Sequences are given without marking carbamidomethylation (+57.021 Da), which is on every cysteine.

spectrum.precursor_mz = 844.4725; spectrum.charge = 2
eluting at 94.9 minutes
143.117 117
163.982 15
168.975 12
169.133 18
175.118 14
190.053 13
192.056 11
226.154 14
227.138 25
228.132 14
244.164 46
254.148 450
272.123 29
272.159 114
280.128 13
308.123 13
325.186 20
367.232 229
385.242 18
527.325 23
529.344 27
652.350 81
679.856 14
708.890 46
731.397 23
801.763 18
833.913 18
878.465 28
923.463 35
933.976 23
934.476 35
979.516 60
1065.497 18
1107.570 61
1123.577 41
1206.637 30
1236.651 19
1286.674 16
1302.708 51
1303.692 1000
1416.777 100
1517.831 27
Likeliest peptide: ASILNTWISLKQADK [about even]
Identified fragments: 1303.692 = y11+; 254.148 = b3-H2O+; 367.232 = b4-H2O+; 272.159 = b3+; 1416.777 = y12+; 652.350 = y11++; 708.890 = y12++; 244.164 = a3+; 385.242 = b4+; 1286.674 = y11-NH3+; 228.132 = int(LN)

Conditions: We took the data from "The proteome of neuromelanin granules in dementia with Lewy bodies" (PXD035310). The biological source of the sample is Homo sapiens. Digestion of the proteins employed trypsin. Acquisition details: instrument Orbitrap Fusion Lumos, fragmentation HCD.